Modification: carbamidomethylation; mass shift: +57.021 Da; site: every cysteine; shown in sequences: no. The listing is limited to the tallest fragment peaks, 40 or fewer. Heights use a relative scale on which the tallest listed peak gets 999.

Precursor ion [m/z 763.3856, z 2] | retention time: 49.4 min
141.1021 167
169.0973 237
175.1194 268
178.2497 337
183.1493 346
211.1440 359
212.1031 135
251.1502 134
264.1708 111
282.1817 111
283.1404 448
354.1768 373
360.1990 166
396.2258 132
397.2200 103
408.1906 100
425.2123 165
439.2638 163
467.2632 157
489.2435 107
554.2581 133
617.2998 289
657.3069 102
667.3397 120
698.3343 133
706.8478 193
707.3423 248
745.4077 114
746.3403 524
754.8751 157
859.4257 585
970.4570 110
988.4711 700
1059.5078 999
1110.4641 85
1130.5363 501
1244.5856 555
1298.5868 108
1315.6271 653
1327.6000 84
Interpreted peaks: 141.10: internal PA-CO; 169.10: internal PA; 175.12: y1; 183.15: a2; 211.14: b2; 264.17: b3-H2O; 282.18: b3; 283.14: internal PAN; 354.18: internal PANA; 360.20: y3; 396.23: b4; 425.21: internal PANAA; 439.26: a5; 467.26: b5; 489.24: y4; 554.26: internal PANAAE; 617.30: y5; 667.34: b7; 698.33: y13-NH3(2+); 706.85: y13(2+); 746.34: y6; 754.88: prec-NH3(2+); 859.43: y7; 970.46: y8-H2O; 988.47: y8; 1059.51: y9; 1130.54: y10; 1244.59: y11; 1298.59: y12-NH3; 1315.63: y12
Best match: LPANAAEIEQEANR 99%
Modifications: none
Observed mass: 1524.757 Da
Residues whose order the peaks leave open: A12-N13

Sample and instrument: Sample: Moorella thermoacetica ATCC 39073. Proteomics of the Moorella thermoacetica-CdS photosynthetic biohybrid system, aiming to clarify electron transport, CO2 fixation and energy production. Recorded for this sample: strain: ATCC 39073. For digestion, trypsin was used. Recorded with HCD fragmentation (instrument: Orbitrap Fusion Lumos).